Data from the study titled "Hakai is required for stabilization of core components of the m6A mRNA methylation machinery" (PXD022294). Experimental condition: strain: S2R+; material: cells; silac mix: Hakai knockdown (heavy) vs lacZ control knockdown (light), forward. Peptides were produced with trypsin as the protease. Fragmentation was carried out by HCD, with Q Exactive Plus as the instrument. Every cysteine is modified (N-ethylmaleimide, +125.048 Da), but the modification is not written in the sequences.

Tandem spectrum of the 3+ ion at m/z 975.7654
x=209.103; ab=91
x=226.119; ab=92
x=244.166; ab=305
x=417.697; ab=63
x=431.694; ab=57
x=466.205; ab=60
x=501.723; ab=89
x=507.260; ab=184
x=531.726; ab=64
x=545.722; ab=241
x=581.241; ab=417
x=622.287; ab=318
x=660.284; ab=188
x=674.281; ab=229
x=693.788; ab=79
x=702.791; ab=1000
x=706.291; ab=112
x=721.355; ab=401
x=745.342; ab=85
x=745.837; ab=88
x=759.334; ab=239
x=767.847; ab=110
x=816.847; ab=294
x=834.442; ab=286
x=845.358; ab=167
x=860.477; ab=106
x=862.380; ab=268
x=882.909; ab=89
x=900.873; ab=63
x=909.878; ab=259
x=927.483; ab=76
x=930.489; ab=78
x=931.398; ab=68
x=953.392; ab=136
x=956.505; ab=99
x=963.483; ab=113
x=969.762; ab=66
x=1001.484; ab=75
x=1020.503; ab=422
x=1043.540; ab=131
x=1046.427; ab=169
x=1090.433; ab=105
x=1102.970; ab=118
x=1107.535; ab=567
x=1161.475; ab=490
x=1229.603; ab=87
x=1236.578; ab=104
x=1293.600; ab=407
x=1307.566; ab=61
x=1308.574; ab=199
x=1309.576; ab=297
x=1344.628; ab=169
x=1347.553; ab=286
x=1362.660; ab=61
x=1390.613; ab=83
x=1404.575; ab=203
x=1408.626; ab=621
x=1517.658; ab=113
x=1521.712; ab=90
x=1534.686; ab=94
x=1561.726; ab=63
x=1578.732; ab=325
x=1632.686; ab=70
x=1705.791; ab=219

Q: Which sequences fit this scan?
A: HASHTGDGVCAWGIDGESGEIVDM[+15.9949]NVK, 0.99

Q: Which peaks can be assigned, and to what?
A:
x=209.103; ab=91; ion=b(2)
x=226.119; ab=92; ion=?
x=244.166; ab=305; ion=?
x=417.697; ab=63; ion=?
x=431.694; ab=57; ion=b(9)^2+
x=466.205; ab=60; ion=?
x=501.723; ab=89; ion=?
x=507.260; ab=184; ion=y(4)
x=531.726; ab=64; ion=?
x=545.722; ab=241; ion=b(10)^2+
x=581.241; ab=417; ion=b(11)^2+
x=622.287; ab=318; ion=y(5)
x=660.284; ab=188; ion=?
x=674.281; ab=229; ion=b(12)^2+
x=693.788; ab=79; ion=b(13)-H2O^2+
x=702.791; ab=1000; ion=b(13)^2+
x=706.291; ab=112; ion=b(7)
x=721.355; ab=401; ion=y(6)
x=745.342; ab=85; ion=?
x=745.837; ab=88; ion=?
x=759.334; ab=239; ion=b(14)^2+
x=767.847; ab=110; ion=?
x=816.847; ab=294; ion=b(15)^2+
x=834.442; ab=286; ion=y(7)
x=845.358; ab=167; ion=b(16)^2+
x=860.477; ab=106; ion=?
x=862.380; ab=268; ion=b(9)
x=882.909; ab=89; ion=y(16)^2+
x=900.873; ab=63; ion=b(17)-H2O^2+
x=909.878; ab=259; ion=b(17)^2+
x=927.483; ab=76; ion=?
x=930.489; ab=78; ion=?
x=931.398; ab=68; ion=?
x=953.392; ab=136; ion=b(18)^2+
x=956.505; ab=99; ion=y(9)-CH4SO
x=963.483; ab=113; ion=y(8)
x=969.762; ab=66; ion=precursor-H2O^3+
x=1001.484; ab=75; ion=?
x=1020.503; ab=422; ion=y(9)
x=1043.540; ab=131; ion=y(10)-CH4SO
x=1046.427; ab=169; ion=b(20)^2+
x=1090.433; ab=105; ion=b(10)
x=1102.970; ab=118; ion=b(21)^2+
x=1107.535; ab=567; ion=y(10)
x=1161.475; ab=490; ion=b(11)
x=1229.603; ab=87; ion=y(12)-CH4SO
x=1236.578; ab=104; ion=y(11)
x=1293.600; ab=407; ion=y(12)
x=1307.566; ab=61; ion=?
x=1308.574; ab=199; ion=?
x=1309.576; ab=297; ion=?
x=1344.628; ab=169; ion=y(13)-CH4SO
x=1347.553; ab=286; ion=b(12)
x=1362.660; ab=61; ion=?
x=1390.613; ab=83; ion=y(13)-H2O
x=1404.575; ab=203; ion=b(13)
x=1408.626; ab=621; ion=y(13)
x=1517.658; ab=113; ion=b(14)
x=1521.712; ab=90; ion=y(14)
x=1534.686; ab=94; ion=?
x=1561.726; ab=63; ion=?
x=1578.732; ab=325; ion=y(15)
x=1632.686; ab=70; ion=b(15)
x=1705.791; ab=219; ion=?

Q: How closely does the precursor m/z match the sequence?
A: The calculated m/z comes out at 975.7641, for an error of +1.3 ppm.